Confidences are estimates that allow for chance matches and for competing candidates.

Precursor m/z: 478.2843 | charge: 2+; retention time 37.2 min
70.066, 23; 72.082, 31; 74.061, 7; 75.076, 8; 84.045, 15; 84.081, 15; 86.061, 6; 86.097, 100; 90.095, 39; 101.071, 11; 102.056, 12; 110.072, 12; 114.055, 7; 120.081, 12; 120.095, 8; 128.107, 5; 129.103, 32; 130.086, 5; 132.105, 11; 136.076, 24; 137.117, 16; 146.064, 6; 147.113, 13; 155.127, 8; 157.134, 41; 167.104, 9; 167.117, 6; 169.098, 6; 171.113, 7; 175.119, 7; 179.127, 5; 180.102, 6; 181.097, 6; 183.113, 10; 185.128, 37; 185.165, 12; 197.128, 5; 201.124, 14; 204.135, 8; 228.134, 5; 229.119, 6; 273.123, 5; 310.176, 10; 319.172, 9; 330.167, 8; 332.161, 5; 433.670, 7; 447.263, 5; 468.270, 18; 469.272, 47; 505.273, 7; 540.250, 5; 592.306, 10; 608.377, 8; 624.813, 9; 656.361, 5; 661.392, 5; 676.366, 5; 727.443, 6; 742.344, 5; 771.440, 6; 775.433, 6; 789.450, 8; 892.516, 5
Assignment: R(+10.01)LSLQYR(+10.01) (55%) / other (45%)
Neutral mass: 954.554 Da
Marked peaks:
185.128  y1
676.366  y5
789.450  y6
608.377  b5
771.440  b6
167.117  y1-H2O
84.045  immonium Q-NH3
86.097  immonium L/I
101.071  immonium Q
136.076  immonium Y

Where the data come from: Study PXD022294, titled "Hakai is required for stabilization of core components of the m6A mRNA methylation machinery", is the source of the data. Source organism: Drosophila melanogaster. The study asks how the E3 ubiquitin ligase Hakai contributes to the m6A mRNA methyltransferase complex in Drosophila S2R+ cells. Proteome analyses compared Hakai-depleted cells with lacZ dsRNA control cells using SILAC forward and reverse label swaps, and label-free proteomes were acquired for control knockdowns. Conditions of this sample: strain: S2R+; material: cells; silac mix: Hakai knockdown (heavy) vs lacZ control knockdown (light), forward. The digest was prepared with trypsin. Measured on Q Exactive Plus (HCD).